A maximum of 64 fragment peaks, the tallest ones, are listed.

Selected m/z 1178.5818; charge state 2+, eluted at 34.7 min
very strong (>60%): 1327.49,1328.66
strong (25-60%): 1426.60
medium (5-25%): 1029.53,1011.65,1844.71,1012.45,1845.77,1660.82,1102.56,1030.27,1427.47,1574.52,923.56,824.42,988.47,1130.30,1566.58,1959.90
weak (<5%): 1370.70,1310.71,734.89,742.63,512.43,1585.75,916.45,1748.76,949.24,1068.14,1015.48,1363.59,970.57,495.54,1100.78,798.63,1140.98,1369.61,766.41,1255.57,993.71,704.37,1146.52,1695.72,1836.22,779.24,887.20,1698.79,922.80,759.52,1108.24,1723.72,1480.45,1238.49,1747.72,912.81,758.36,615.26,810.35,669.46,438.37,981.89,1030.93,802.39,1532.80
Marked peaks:
824.42 y7
1102.56 y9 +DY
1327.49 y11 +PQ
1426.60 y12 +V
1660.82 y14 +SF
1747.72 y15 +S
1844.71 y16 +P
1015.48 y18^2 +AN
1100.78 y20^2 +IG
512.43 b6
1029.53 b11
1369.61 b14 +PQD
1532.80 b15 +Y
1695.72 b16 +Y
970.57 y8-NH3
1310.71 y11-NH3
766.41 b9-NH3
1011.65 b11-H2O
1328.66 y11 iso1
1427.47 y12 iso1
1845.77 y16 iso1
Possible peptides:
1) VGIGANPSSFVPQDYYSAQDIK	99%
Mass error: +4.6 ppm
Explained intensity: 67%
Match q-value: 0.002
Protein match: Adenylosuccinate synthetase (Tb11.02.1120, Q386E7)
Protein positions: 367-388
Species: Trypanosoma brucei
Residues whose order the peaks leave open: V1-G2, I3-G4, A5-N6, S9-F10, P12-Q13, S17-K22

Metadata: organism=Trypanosoma brucei. Sample details: material: cell lysate; treatment: affinity pull-down with TbUMSBP2 bait; extract: high-salt eluate, SDS-PAGE gel band, tryptic digest. The sample was digested using trypsin. Acquired on LTQ Orbitrap with CID. Fragments were measured at unit resolution, so match them within 0.5 m/z.